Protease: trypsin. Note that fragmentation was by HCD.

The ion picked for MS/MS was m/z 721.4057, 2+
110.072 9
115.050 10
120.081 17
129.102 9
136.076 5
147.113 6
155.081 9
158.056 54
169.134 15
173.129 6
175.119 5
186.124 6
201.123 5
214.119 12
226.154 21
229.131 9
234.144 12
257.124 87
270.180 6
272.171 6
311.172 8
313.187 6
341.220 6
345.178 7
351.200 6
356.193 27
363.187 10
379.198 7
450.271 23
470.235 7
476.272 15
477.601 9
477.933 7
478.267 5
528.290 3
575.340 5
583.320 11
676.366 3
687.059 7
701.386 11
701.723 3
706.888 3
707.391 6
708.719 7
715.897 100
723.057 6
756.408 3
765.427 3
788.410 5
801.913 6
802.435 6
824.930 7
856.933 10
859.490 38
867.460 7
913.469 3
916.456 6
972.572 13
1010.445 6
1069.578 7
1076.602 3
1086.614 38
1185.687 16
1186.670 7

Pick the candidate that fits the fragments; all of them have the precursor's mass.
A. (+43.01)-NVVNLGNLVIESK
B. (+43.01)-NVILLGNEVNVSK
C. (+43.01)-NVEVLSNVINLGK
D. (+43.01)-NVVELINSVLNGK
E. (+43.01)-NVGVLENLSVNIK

A
Matched b and y ions by option: 15 for A, 5 for B, 4 for C, 6 for D and 4 for E.

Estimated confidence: confident
Peak labels: 129.102: y1-18, 147.113: y1, 158.056: b1, 186.124: internal VN-28, 214.119: internal VN, 229.131: a2, 234.144: y2, 257.124: b2, 313.187: internal VVN, 345.178: y3-18, 356.193: b3, 363.187: y3, 470.235: b4, 476.272: y4, 575.340: y5, 583.320: b5, 859.490: y8, 867.460: b8, 972.572: y9, 1069.578: y10-17, 1086.614: y10, 1185.687: y11